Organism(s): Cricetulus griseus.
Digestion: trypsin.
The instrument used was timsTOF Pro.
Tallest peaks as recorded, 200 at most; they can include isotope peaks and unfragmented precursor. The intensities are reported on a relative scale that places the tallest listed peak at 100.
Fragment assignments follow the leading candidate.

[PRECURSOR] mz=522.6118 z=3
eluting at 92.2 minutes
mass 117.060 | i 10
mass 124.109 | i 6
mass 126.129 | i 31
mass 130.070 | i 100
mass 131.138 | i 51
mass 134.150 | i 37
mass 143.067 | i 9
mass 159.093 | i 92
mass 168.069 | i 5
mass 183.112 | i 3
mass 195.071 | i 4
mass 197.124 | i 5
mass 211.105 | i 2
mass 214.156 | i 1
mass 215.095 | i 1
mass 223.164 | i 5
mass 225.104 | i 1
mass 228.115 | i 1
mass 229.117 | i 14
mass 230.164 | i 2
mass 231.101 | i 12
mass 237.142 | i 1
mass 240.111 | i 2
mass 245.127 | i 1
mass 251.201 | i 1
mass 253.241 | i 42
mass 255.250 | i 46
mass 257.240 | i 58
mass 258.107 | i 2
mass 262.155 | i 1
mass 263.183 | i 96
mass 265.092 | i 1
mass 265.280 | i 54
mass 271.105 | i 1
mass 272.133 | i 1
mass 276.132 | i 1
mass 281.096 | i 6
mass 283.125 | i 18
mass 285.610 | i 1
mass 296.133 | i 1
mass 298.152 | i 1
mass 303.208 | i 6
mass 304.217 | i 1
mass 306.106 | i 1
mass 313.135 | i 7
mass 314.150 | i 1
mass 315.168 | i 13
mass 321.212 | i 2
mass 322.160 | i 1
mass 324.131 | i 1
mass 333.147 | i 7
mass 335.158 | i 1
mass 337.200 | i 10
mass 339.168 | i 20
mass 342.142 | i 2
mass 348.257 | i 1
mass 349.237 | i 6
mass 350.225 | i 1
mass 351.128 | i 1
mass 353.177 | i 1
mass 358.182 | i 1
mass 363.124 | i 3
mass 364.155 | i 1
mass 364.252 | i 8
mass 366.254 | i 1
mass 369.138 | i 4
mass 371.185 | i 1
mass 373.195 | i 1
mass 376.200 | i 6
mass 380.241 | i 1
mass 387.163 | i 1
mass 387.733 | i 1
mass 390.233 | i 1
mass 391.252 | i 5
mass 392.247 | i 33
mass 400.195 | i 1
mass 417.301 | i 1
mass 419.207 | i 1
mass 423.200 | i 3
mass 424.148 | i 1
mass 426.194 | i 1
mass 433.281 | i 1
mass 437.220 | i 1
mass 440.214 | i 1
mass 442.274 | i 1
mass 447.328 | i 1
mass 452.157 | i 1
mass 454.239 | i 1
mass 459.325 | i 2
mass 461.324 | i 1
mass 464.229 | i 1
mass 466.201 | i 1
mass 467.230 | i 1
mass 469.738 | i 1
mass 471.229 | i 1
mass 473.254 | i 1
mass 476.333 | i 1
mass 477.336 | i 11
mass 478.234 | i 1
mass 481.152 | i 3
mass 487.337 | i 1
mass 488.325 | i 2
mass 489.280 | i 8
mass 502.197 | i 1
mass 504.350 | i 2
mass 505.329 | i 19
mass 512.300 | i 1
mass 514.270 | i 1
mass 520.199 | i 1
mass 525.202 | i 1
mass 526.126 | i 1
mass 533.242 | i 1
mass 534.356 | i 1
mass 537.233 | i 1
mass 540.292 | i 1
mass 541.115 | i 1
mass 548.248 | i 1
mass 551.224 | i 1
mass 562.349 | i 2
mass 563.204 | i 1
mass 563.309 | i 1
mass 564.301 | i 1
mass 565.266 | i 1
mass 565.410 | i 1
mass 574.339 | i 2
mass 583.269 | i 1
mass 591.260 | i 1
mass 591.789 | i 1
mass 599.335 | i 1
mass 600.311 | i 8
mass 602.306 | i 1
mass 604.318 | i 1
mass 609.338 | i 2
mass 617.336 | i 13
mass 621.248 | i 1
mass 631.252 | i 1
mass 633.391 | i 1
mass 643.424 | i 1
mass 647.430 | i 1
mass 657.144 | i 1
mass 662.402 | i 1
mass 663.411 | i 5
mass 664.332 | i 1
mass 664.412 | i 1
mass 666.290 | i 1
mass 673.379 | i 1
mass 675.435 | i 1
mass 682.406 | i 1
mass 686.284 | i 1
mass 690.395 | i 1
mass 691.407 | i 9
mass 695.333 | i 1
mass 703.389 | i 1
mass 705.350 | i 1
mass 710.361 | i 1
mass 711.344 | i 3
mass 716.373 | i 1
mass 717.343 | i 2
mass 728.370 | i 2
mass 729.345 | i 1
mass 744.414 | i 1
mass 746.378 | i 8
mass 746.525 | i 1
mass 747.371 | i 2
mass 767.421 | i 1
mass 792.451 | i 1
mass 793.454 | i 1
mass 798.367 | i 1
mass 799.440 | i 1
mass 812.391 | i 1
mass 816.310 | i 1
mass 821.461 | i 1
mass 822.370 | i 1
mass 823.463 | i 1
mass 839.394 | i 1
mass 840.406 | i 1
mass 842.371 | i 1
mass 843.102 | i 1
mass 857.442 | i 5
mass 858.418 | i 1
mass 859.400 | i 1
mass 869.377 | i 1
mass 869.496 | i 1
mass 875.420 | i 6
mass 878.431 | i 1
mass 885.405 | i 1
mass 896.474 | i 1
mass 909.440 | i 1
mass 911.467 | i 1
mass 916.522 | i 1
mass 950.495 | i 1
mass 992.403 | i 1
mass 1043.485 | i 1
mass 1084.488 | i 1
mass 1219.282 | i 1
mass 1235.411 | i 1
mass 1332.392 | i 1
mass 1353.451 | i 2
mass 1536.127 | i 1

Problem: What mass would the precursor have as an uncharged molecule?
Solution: 1564.814 Da, which is the difference m/z − 1.00728 multiplied by 3.

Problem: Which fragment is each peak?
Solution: 126.129 = reporter ion | 131.138 = reporter ion | 134.150 = reporter ion | 159.093 = imm. W | 245.127 = y2-NH3 | 262.155 = y2 | 315.168 = int(INS) | 358.182 = y3-H2O | 364.252 = a1 | 392.247 = b1 | 477.336 = a2 | 489.280 = y4 | 505.329 = b2 | 600.311 = y5-NH3 | 617.336 = y5 | 663.411 = a3 | 664.412 = a3 isotope | 691.407 = b3 | 728.370 = y6-H2O | 729.345 = y6-NH3 | 746.378 = y6 | 875.420 = y7 | 1043.485 = y8-H2O

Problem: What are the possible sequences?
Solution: (tmtpro)-SIWEEQINSR
How sure: almost certain, 99%